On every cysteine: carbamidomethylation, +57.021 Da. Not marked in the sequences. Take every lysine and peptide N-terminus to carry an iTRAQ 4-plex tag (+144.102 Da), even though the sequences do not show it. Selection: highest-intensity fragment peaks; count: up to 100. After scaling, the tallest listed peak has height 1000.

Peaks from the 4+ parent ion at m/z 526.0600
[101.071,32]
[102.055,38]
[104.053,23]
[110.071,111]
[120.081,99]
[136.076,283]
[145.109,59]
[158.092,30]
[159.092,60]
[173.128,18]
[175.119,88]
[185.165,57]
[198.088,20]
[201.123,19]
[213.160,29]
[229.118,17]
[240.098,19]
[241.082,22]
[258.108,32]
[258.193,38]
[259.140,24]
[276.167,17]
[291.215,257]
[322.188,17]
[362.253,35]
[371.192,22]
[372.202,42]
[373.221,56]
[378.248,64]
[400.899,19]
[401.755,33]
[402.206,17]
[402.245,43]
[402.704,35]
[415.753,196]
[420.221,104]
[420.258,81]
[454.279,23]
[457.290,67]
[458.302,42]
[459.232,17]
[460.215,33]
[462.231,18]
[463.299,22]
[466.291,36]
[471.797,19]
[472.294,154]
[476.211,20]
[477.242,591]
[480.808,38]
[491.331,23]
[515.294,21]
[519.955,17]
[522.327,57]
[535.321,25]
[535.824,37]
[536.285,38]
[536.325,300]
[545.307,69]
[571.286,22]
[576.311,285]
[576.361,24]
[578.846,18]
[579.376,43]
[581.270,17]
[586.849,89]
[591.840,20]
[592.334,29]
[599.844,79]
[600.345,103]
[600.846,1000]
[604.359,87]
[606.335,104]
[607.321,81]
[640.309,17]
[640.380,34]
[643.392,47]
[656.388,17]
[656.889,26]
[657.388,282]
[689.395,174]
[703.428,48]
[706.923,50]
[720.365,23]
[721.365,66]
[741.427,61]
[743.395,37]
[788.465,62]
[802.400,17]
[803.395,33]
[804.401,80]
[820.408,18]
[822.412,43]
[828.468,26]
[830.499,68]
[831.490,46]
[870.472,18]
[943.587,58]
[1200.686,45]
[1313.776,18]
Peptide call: LDKGQIQEIVLVGGSTR
Probability: 0.99
Theoretical neutral mass: 2100.2146 Da
Precursor mass error: -1.8 ppm
Matched intensity: 56%
Fragment annotation:
101.071 → imm Q
102.055 → imm E
145.109 → tag ion
158.092 → y(1)-NH3
175.119 → y(1)
185.165 → int. IV-CO
213.160 → int. IV
240.098 → int. QE-H2O
258.108 → int. QE
258.193 → b(1)
259.140 → y(2)-NH3
276.167 → y(2)
371.192 → int. IQE
373.221 → b(2)
402.206 → y(4)-H2O
415.753 → b(5)²⁺
420.221 → y(4)
459.232 → y(5)-H2O
460.215 → y(5)-NH3
472.294 → b(6)²⁺
477.242 → y(5)
536.325 → b(7)²⁺
576.311 → y(6)
591.840 → b(8)-H2O²⁺
592.334 → b(8)-NH3²⁺
600.846 → b(8)²⁺
657.388 → b(9)²⁺
689.395 → y(7)
706.923 → b(10)²⁺
788.465 → y(8)
830.499 → b(5)
943.587 → b(6)
1200.686 → b(8)
1313.776 → b(9)

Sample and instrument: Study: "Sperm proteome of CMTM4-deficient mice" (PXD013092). Source species: Mus musculus. Sample details: material: sperm; itraq mix: Cmtm4 knockout and wild type. The proteins had been digested by trypsin. Instrument | Q Exactive.